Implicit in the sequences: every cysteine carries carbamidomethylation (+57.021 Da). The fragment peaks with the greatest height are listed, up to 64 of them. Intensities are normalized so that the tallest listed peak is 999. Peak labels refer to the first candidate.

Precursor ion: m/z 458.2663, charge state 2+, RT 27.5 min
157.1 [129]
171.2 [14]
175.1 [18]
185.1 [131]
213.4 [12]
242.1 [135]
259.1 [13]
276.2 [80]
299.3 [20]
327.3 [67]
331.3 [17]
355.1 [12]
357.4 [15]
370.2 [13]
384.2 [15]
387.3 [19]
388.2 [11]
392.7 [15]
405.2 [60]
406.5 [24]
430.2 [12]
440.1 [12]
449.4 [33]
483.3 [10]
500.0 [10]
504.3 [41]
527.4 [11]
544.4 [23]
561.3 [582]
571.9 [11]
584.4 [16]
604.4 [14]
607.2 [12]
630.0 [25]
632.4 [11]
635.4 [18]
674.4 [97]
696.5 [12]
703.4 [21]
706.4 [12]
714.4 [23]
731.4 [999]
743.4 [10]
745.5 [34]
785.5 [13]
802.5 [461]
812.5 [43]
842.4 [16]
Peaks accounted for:
y2: 276.2
y3: 405.2
y4: 504.3
y5: 561.3
y6: 674.4
y7: 731.4
y8: 802.5
b2: 185.1
b3: 242.1
y5-NH3: 544.4
y7-NH3: 714.4
a4: 327.3
y1-H2O or a2: 157.1
p-H2O++: 449.4
Putative peptide: LAGLGVETR
Confidence: secure
Modified residues: none | Monoisotopic mass: 914.5185 Da | Share of listed intensity explained: 84% | Bond coverage: 7 of 8 | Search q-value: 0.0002 | Precursor neutral mass: 914.518 Da

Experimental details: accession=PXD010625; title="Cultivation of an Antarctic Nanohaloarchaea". Digestion: trypsin. The mass spectrometer used for acquisition was Orbitrap Fusion Lumos. Fragment m/z values are accurate only to about 0.5.